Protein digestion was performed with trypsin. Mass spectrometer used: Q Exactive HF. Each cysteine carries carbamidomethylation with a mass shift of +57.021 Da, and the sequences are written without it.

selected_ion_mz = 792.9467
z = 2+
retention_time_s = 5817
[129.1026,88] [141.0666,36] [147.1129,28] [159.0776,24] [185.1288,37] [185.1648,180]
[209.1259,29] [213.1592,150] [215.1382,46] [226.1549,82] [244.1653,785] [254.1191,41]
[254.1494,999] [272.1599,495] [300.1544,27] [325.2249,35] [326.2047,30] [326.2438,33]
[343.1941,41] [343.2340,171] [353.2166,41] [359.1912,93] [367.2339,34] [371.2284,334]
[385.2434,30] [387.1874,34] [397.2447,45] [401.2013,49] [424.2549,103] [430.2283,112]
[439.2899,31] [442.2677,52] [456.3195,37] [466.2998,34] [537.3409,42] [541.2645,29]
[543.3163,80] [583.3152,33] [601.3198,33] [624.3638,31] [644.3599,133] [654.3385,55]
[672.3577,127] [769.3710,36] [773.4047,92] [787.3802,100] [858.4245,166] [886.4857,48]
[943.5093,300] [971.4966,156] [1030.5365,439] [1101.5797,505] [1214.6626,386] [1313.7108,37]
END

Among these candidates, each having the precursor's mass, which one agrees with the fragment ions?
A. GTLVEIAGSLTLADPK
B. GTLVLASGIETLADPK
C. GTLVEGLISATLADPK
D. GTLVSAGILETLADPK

Final answer: B, GTLVLASGIETLADPK.

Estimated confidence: 0.99
Ion assignments:
ion	m/z
b3-H2O	254.1494
y2	244.1653
y11	1101.5797
b3	272.1599
y10	1030.5365
y12	1214.6626
b4	371.2284
y9	943.5093
internal LV-CO	185.1648
a4	343.2340
internal LV	213.1592
y6	644.3599
y4	430.2283
y3	359.1912
y7	773.4047
y1-H2O	129.1026
y2-H2O	226.1549
y5	543.3163
internal GIET	401.2013
y8	886.4857
internal TL	215.1382
b6-H2O	537.3409
b4-H2O	353.2166
internal LA	185.1288
b2-H2O	141.0666
internal SGIE	387.1874
b5-H2O	466.2998
internal LVL	326.2438
b7-H2O	624.3638
y1	147.1129
internal GIE	300.1544
b2	159.0776